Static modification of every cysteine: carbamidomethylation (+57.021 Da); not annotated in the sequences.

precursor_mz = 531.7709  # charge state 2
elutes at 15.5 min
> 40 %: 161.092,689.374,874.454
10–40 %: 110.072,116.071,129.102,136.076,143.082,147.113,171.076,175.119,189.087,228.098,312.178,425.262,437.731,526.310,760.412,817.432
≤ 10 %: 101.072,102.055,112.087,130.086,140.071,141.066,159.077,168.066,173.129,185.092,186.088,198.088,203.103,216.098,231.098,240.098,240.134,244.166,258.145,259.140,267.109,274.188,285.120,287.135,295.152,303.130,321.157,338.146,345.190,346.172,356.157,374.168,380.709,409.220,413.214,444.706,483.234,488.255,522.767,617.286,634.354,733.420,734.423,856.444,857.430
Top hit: STGGAYTIHR (confidence 0.99)
Mass error: +1.7 ppm
Share of listed intensity explained: 72%
Bonds covered: 9 of 9
Precursor neutral mass: 1061.527 Da
Stretches of unproven order: none
Interpreted peaks: 110.072 [imm. H]; 112.087 [imm. R-NH3]; 136.076 [imm. Y]; 141.066 [int TG-H2O]; 159.077 [int TG]; 161.092 [a2+]; 171.076 [b2-H2O+]; 175.119 [y1+]; 186.088 [int GGA]; 189.087 [b2+]; 198.088 [int TGG-H2O]; 216.098 [int TGG]; 228.098 [b3-H2O+]; 285.120 [b4-H2O+]; 287.135 [int TGGA]; 295.152 [y2-NH3+]; 303.130 [b4+]; 312.178 [y2+]; 345.190 [y5++]; 346.172 [a5+]; 356.157 [b5-H2O+]; 374.168 [b5+]; 380.709 [y6++]; 409.220 [y7++]; 425.262 [y3+]; 437.731 [y8++]; 488.255 [y9++]; 522.767 [prec-H2O++]; 526.310 [y4+]; 689.374 [y5+]; 760.412 [y6+]; 817.432 [y7+]; 856.444 [y8-H2O+]; 857.430 [y8-NH3+]; 874.454 [y8+]

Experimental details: Protein cleavage by trypsin. Mass spectrometer used: Q Exactive HF-X.